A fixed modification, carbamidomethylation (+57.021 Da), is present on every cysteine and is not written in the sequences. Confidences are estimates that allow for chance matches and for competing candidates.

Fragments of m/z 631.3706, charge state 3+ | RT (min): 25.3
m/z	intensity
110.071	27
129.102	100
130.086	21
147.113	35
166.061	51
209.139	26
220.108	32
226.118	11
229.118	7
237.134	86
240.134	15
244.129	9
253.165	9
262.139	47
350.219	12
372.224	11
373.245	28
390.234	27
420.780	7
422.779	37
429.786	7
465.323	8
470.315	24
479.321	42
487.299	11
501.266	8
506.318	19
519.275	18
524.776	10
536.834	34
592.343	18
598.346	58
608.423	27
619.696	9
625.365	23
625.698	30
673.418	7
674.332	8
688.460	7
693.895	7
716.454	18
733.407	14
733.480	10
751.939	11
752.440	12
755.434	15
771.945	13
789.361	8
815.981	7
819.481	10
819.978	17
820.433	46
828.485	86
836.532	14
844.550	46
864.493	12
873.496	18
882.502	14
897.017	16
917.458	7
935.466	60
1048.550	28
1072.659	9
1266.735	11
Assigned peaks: {"y1 +K": 147.113, "y2 +D": 262.139, "y3 +K": 390.234, "y4 +E": 519.275, "y6 +TL": 733.407, "y7 +S": 820.433, "y8 +D": 935.466, "y9 +L": 1048.550, "y9^2": 524.776, "y12^2 +PLK": 693.895, "y13^2 +R": 771.945, "y14^2 +L": 828.485, "y15^2 +H": 897.017, "y15^3": 598.346, "b2 +VH": 237.134, "b3 +L": 350.219, "b4 +R": 506.318, "b6 +PL": 716.454, "b7 +K": 844.550, "b7^2": 422.779, "b8^2 +L": 479.321, "b9 +D": 1072.659, "b9^2": 536.834, "b13^2": 751.939, "b14^2 +K": 815.981, "b15^2 +D": 873.496, "y1-18": 129.102, "y1-17": 130.086, "y2-18": 244.129, "y3-18": 372.224, "y4-18": 501.266, "y8-18": 917.458, "y14-18^2": 819.481, "y14-17^2": 819.978, "b8-18^2": 470.315, "b15-18^2": 864.493, "a2": 209.139, "a6": 688.460, "p-18^3": 625.365, "p-17^3": 625.698, "int. LD": 229.118, "imm H": 110.071, "b13^2 13C": 752.440}
Likeliest peptide: VHLRPLKLDSTLEKDK (confident)
Modified residues: none
Formula: C84H146N24O25
Share of listed intensity explained: 78%
Source protein: Mitochondrial inner membrane m-AAA protease component AFG3L2 (AFG3L2, Q9Y4W6)
Protein positions: 489-504
Organism: Homo sapiens
Neutral mass: 1891.090 Da
Residues whose order the peaks leave open: P5-L6, T11-L12

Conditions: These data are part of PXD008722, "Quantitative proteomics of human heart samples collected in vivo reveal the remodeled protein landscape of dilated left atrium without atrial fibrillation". Sample source (organism): Homo sapiens. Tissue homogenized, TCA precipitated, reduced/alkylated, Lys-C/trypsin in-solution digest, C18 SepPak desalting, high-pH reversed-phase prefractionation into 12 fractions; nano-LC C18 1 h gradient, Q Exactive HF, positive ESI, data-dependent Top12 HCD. enzyme=trypsin. Peptides were fragmented with HCD.